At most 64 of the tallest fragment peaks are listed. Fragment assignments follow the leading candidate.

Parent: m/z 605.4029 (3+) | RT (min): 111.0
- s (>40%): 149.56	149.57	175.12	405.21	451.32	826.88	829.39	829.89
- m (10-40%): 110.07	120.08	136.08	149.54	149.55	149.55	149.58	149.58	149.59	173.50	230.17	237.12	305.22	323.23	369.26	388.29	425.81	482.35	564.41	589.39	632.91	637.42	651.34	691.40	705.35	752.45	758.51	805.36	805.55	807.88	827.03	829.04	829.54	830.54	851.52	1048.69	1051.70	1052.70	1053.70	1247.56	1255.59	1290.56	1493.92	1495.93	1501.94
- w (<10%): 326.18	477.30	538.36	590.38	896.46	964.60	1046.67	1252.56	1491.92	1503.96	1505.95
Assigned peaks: 305.22: cleaved tag, 369.26: b1++, 425.81: b2++, 451.32: y1+, 482.35: b3++, 589.39: b5++, 632.91: b6++, 637.42: y3+, 752.45: y4+, 851.52: y5+, 964.60: y6+
Top hit: [+304.2071]-K[+304.2071]LIVDSVK[+304.2071]
Certainty: 99%
Calculated monoisotopic mass: 1813.1859 Da
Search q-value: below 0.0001
Order not shown by the fragments: none

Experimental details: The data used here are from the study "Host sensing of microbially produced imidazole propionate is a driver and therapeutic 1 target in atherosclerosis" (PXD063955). Sampled organism(s): Mus musculus. The protease here was trypsin. How were the spectra acquired? On Orbitrap Fusion, using HCD.